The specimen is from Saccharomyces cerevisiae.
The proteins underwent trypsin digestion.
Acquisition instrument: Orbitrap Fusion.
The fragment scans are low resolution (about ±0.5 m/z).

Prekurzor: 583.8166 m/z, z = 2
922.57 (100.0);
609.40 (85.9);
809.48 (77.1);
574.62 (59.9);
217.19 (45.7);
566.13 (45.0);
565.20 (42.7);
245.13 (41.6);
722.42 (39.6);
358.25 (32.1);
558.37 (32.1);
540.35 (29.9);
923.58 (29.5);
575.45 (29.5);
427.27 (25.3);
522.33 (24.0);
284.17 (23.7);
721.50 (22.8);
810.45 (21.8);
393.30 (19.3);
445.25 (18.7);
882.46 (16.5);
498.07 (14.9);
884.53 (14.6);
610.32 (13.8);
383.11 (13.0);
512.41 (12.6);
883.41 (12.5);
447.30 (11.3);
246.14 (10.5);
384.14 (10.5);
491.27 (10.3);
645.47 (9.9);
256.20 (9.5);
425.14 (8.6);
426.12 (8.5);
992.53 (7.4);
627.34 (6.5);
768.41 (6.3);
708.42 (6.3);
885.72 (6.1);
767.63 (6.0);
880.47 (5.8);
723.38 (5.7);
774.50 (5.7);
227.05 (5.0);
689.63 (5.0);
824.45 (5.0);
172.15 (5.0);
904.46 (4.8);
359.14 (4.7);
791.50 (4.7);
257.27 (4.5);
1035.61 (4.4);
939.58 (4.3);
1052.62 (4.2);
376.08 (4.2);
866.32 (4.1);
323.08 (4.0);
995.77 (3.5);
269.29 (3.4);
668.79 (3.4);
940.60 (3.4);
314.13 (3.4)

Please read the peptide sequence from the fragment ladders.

Given a precursor m/z of 583.8166 and a charge of 2+, the neutral mass equals 1165.619 Da.

The y ions, taken from the C-terminus, build up from water plus a proton (19.018):
y(n) 393.30: +374.28 = an unresolved gap
y(n) 522.33: +129.03 = E
y(n) 609.40: +87.07 = S
y(n) 722.42: +113.02 = L/I
y(n) 809.48: +87.06 = S
y(n) 922.57: +113.09 = L/I
y(n) 1035.61: +113.04 = L/I
Whole peptide (MH+) minus the last y ion: 131.02 = M

b series, N-terminal end first, starting from the mass of a proton (1.007):
b2 245.13: +244.12 = possibly D + E, or F + P, or L/I + M, or M(+15.99) + P
b3 358.25: +113.12 = L/I
b4 445.25: +87.00 = S
b5 558.37: +113.12 = L/I
b6 645.47: +87.10 = S
b7 774.50: +129.03 = E
b9 992.53: +218.03 = possibly A + F, or A + M(+15.99), or C + D, or M + S
Last b -> MH+ - H2O (whole peptide): 156.09 = R

Putting the steps together: MLLSLSE<218.03>R. This is not a full sequence. Each L may be isoleucine.

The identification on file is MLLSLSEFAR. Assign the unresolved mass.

218.03: FA, 218.106 by calculation
Total: 1165.617 Da calculated, 1165.619 Da from the precursor.

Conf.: high
Identified fragments:
217.19	a(2)
227.05	b(2)-H2O
245.13	b(2)
358.25	b(3)
359.14	b(3) 13C
393.30	y(3)
427.27	b(4)-H2O
445.25	b(4)
522.33	y(4)
540.35	b(5)-H2O
558.37	b(5)
574.62	p-H2O^2+
609.40	y(5)
610.32	y(5) 13C
627.34	b(6)-H2O
645.47	b(6)
722.42	y(6)
723.38	y(6) 13C
774.50	b(7)
791.50	y(7)-H2O
809.48	y(7)
810.45	y(7) 13C
922.57	y(8)
923.58	y(8) 13C
992.53	b(9)
1035.61	y(9)